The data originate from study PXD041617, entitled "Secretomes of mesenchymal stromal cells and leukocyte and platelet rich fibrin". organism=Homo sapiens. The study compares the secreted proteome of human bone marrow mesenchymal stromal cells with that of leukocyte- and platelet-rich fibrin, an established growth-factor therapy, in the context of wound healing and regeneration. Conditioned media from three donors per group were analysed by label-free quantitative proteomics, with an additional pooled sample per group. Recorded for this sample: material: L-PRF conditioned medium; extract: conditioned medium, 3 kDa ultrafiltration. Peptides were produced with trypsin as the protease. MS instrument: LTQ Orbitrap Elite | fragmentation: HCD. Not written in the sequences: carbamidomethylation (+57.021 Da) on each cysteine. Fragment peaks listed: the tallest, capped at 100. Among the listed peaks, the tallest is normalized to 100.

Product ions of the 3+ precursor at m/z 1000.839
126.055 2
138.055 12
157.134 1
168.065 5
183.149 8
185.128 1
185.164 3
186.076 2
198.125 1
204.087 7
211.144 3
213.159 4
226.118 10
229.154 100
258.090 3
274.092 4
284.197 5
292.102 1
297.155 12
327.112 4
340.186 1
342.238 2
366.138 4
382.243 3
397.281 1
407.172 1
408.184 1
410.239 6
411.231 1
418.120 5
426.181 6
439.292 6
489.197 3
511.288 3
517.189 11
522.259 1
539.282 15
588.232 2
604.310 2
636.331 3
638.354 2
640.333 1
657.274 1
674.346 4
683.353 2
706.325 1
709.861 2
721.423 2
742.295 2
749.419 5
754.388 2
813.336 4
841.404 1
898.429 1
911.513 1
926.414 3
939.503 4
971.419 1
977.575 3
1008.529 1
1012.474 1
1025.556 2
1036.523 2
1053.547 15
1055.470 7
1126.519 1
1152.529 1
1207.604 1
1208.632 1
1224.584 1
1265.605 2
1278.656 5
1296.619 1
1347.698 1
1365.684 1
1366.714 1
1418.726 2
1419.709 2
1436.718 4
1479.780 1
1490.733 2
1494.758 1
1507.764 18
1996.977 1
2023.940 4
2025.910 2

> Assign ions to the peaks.
  229.154 y2
  342.238 y3
  439.292 y4
  977.575 y9
  213.159 b2
  284.197 b3
  397.281 b4
  939.503 b8
  1053.547 b9
  1207.604 b11
  604.310 b11++
  1278.656 b12
  1365.684 b13
  683.353 b13++
  1436.718 b14
  1507.764 b15
  754.388 b15++
  2023.940 b19
  1012.474 b19++
  211.144 y2-H2O
  1036.523 b9-NH3
  674.346 b13-H2O++
  1418.726 b14-H2O
  1419.709 b14-NH3
  709.861 b14-H2O++
  1490.733 b15-NH3
  185.164 a2
  911.513 a8
  1025.556 a9
  157.134 internal LA-CO
  185.128 internal LA
  198.125 internal PQ-CO
  226.118 internal PQ
  258.090 internal PC
  297.155 internal PQA
  340.186 internal LEP
  410.239 internal PQAL
  418.120 internal PCC
  517.189 internal PCCV
  539.282 internal PQALE
  636.331 internal PQALEP
  742.295 internal PCCVPQ

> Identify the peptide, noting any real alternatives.
VLALYNQHNPGASAAPCCVPQALEPLPI
Match confidence: near certain, 99%
Other contenders: none close

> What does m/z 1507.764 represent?
Identity of m/z 1507.764: b15 - the first 15 residues (VLALYNQHNPGASAA), charge 1+.

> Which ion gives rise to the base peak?
That's y2 at m/z 229.154, in other words the last 2 residues (PI), charge 1+.

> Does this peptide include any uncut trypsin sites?
None present.

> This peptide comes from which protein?
Transforming growth factor beta-1 proprotein (TGFB1, P01137), residues 339 to 366.